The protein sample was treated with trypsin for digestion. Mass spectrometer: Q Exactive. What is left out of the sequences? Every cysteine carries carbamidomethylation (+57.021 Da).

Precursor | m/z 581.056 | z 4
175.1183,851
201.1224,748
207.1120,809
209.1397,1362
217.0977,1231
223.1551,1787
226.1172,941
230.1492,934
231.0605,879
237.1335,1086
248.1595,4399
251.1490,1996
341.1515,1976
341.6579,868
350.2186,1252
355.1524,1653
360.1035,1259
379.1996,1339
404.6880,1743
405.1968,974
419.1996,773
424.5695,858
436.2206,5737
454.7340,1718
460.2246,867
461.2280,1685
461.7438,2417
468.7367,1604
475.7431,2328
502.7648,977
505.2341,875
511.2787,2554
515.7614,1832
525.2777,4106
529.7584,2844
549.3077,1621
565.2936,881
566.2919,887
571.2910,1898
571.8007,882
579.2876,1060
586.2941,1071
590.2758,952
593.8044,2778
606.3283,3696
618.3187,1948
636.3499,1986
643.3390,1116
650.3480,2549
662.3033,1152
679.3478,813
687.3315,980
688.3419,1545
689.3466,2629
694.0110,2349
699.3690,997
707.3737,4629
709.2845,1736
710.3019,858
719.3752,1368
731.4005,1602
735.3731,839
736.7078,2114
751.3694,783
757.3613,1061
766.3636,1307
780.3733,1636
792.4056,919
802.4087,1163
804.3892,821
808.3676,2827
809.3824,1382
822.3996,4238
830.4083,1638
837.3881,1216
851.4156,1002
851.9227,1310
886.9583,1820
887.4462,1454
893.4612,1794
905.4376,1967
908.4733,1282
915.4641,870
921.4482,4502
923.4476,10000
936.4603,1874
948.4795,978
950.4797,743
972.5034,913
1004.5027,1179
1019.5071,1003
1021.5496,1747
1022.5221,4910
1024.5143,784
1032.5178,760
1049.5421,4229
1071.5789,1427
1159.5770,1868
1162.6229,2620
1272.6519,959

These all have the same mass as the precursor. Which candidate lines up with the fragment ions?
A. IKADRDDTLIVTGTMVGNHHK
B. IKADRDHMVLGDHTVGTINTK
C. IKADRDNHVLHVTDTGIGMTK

Candidate C. Matches (b and y ions) = 7 for A, 5 for B and 21 for C.

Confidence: very strong
Fragment ions: 201.12 -> internal-VT | 209.14 -> internal-HV-28 | 223.16 -> internal-LH-28 | 230.15 -> y2-18 | 237.13 -> internal-HV | 248.16 -> y2 | 251.15 -> internal-LH | 350.22 -> internal-HVL | 379.20 -> y3 | 419.20 -> y4-17 | 436.22 -> y4 | 475.74 -> b8^2+ | 525.28 -> b9^2+ | 549.31 -> y5 | 571.29 -> y11-18^2+ | 606.33 -> y6 | 650.35 -> b11^2+ | 694.01 -> y19^3+ | 699.37 -> b6 | 707.37 -> y7 | 736.71 -> y20^3+ | 804.39 -> y8-18 | 822.40 -> y8 | 886.96 -> b16^2+ | 905.44 -> y9-18 | 923.45 -> y9 | 950.48 -> b8 | 1004.50 -> y10-18 | 1021.55 -> a9 | 1022.52 -> y10 | 1032.52 -> b9-17 | 1049.54 -> b9 | 1159.58 -> y11 | 1162.62 -> b10 | 1272.65 -> y12